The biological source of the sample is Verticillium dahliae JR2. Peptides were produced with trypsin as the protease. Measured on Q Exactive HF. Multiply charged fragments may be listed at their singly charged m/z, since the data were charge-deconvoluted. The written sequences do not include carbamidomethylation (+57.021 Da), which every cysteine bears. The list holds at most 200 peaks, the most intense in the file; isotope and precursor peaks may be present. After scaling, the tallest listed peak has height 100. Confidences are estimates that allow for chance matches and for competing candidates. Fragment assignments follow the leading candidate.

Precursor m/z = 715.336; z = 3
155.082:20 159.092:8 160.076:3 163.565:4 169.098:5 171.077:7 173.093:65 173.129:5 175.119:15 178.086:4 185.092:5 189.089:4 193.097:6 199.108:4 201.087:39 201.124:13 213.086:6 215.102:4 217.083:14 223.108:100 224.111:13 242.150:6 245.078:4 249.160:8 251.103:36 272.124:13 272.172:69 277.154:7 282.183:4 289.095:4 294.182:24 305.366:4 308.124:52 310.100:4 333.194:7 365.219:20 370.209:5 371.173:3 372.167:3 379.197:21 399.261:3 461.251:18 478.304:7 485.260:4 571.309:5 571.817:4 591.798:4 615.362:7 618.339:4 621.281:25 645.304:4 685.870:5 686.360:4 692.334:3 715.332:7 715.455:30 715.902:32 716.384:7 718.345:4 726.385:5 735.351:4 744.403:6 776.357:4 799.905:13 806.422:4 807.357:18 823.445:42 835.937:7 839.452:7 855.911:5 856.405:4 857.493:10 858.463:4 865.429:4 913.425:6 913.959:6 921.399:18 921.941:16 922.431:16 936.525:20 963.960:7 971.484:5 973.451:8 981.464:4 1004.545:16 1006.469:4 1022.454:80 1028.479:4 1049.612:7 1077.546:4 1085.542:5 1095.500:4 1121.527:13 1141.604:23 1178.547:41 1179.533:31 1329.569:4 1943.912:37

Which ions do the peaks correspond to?
a2	173.093
b2	201.087
y2-NH3	277.154
y2	294.182
y3	365.219
y4	478.304
y9 2+	571.309
y5	615.362
y12 2+	685.870
y6-H2O	726.385
y6	744.403
y14 2+	799.905
y15-NH3 2+	855.911
y7	857.493
y16-NH3 2+	913.425
y16 2+	921.941
y17-NH3 2+	963.960
y8	1004.545
y18-NH3 2+	1028.479
y9	1141.604
y17	1943.912

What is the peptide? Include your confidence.
AETDENNGTAHFLEHLAFK
Confidence: confident

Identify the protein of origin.
mitochondrial processing peptidase (BJF96_g809, A0A2J8CFV5), residues 72 to 90.

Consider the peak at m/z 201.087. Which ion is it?
You are looking at b2 at m/z 201.087, which corresponds to the first 2 residues (AE), charge 1+.